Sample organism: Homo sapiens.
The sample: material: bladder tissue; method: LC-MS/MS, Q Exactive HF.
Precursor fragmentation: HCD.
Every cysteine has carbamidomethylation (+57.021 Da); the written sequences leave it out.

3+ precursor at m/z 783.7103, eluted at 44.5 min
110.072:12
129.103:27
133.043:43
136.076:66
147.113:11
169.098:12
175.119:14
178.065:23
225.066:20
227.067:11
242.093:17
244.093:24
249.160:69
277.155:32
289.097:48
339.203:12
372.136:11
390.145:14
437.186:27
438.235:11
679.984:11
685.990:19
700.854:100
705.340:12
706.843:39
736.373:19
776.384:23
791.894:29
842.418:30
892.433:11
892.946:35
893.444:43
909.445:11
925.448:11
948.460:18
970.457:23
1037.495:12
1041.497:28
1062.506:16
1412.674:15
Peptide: LYCQTTGLGGSAVAGHASDKIEN (confidence 90%)
Modifications: only the fixed ones
Taxon: Homo sapiens
Order taken from the database: L1-Y2, G7-L8, G9-V13, G15-H16, S18-N23
Annotation: 249.160 is a2 | 136.076 is imm(Y) | 289.097 is int CQ | 133.043 is imm(C(cam)) | 893.444 is y19 2+ 13C | 706.843 is y15 2+ | 892.946 is y19 2+ | 277.155 is b2 | 842.418 is y18 2+ | 791.894 is y17 2+ | 1041.497 is y10 | 437.186 is b3 | 244.093 is y2-H2O | 970.457 is y9 | 776.384 is y7 | 948.460 is y20-NH3 2+ | 1412.674 is y15 | 390.145 is int CQT | 110.072 is imm(H) | 705.340 is y6 | 372.136 is int CQT-H2O